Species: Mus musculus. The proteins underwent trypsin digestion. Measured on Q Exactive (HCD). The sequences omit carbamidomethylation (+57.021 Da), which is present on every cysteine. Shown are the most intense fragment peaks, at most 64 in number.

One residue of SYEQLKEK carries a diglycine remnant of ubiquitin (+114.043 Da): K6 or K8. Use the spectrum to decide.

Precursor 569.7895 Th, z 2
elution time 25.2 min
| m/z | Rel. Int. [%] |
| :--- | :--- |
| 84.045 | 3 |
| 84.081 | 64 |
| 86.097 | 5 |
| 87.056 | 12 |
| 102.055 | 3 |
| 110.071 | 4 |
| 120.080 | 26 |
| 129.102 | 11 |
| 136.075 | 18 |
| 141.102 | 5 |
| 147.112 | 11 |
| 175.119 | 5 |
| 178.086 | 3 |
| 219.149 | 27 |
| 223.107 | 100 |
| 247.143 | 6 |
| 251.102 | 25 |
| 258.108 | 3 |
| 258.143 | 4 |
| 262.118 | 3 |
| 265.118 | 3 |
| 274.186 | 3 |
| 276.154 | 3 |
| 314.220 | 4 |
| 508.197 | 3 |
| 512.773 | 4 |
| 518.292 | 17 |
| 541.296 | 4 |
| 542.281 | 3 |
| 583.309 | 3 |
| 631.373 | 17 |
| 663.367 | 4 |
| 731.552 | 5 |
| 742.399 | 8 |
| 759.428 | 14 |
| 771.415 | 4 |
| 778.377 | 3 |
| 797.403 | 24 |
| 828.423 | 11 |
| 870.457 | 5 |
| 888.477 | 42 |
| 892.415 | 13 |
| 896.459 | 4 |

The modification is placed on K6, which gives SYEQLK[+114.0429]EK. Compatible with y1 at 147.112 and y2 at 276.154: K6. Not compatible: K8.

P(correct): 99%
Fragment annotation:
84.045,imm E-H2O
84.081,imm K-NH3
86.097,imm L/I
102.055,imm E
129.102,y1-H2O
136.075,imm Y
147.112,y1
223.107,a2
251.102,b2
258.108,internal EQ
258.143,y2-H2O
276.154,y2
508.197,b4
518.292,y3
631.373,y4
742.399,y5-NH3
759.428,y5
870.457,y6-H2O
888.477,y6